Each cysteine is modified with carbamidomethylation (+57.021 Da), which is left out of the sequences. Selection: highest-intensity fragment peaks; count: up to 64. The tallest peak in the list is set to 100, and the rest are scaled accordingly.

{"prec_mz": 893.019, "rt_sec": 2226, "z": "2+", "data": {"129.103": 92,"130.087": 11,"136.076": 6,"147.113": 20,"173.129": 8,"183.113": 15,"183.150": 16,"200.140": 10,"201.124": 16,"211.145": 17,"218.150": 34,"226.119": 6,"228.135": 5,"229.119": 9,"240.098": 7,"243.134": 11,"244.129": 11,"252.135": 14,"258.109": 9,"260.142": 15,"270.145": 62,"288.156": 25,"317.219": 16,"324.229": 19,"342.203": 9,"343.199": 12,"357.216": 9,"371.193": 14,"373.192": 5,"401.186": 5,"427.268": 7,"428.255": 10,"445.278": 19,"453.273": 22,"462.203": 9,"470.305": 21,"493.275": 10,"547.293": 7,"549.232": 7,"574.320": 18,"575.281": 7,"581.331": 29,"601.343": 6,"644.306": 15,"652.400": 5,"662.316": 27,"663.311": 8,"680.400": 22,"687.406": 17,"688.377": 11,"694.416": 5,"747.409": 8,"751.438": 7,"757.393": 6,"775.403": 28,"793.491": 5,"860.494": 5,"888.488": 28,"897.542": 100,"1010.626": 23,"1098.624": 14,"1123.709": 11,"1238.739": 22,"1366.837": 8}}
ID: ISSMKDLLPILEQVAK, firm, 99%
Formula: C80H141N19O24S
Calculated monoisotopic mass: 1784.0118 Da
Explained intensity: 88%
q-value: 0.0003
From protein: Chaperonin GroEL (groEL, A0A0K2G9S5)
Residues: 226-241
Measured neutral mass: 1784.023 Da
Order not shown by the fragments: I1-S2
What each peak is: 897.542 [y8]; 129.103 [y1-18]; 270.145 [b3-18]; 218.150 [y2]; 581.331 [int PILEQ]; 775.403 [b7]; 888.488 [b8]; 662.316 [b6]; 288.156 [b3]; 1010.626 [y9]; 453.273 [int PILE]; 1238.739 [y11]; 680.400 [int PILEQV]; 147.113 [y1]; 324.229 [int LLP]; 445.278 [y4]; 574.320 [y5]; 211.145 [int LP]; 687.406 [y6]; 317.219 [y3]; 201.124 [b2]; 183.150 [int LP-28]; 260.142 [int MK]; 644.306 [b6-18]; 183.113 [b2-18]; 371.193 [int LEQ]; 1098.624 [b10]; 1123.709 [y10]; 243.134 [int LE]; 130.087 [y1-17]; 244.129 [int KD]; 200.140 [y2-18]; 493.275 [b9^2]; 428.255 [y4-17]; 229.119 [int DL]; 342.203 [int DLL]; 462.203 [int SMKD]; 258.109 [int EQ]; 357.216 [int KDL]; 1366.837 [y12]; 747.409 [a7]; 173.129 [a2]; 240.098 [int EQ-18]; 547.293 [b5]; 427.268 [y4-18]; 757.393 [b7-18]; 228.135 [int QV]; 401.186 [b4-18]; 860.494 [a8]

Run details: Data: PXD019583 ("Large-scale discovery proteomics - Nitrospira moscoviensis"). Sample: Nitrospira moscoviensis. Conditions of this sample: strain: M-1; genome: NZ_CP011801.1; material: cells; medium: NOB mineral salts medium with nitrite; setting: membrane bioreactor, steady state; extract: membrane protein fraction (DDM solubilised). Digestion: trypsin. Recorded on Q Exactive.